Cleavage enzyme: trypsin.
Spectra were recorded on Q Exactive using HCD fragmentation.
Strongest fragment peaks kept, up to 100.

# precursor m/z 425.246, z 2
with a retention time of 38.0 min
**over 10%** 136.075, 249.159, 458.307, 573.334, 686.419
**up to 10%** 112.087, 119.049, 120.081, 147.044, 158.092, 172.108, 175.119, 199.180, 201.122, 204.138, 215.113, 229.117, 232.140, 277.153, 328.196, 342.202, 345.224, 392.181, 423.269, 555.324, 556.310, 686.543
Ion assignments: 175.119 (y1+), 232.140 (y2+), 345.224 (y3+), 458.307 (y4+), 573.334 (y5+), 686.419 (y6+), 277.153 (b2+), 392.181 (b3+), 158.092 (y1-NH3+), 215.113 (y2-NH3+), 328.196 (y3-NH3+), 555.324 (y5-H2O+), 556.310 (y5-NH3+), 249.159 (a2+), 201.122 (internal LD-CO), 229.117 (internal LD), 342.202 (internal LDL), 112.087 (immonium R-NH3), 136.075 (immonium Y)
Assignment: YLDLIGR
Estimated confidence: 0.99
Not ruled out: nothing close
PTMs: none; Elemental formula: C39H64N10O11; Calculated mass: 848.4756 Da; Share of listed intensity explained: 96%; Bonds covered: 6 of 6; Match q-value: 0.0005; Neutral mass: 848.477 Da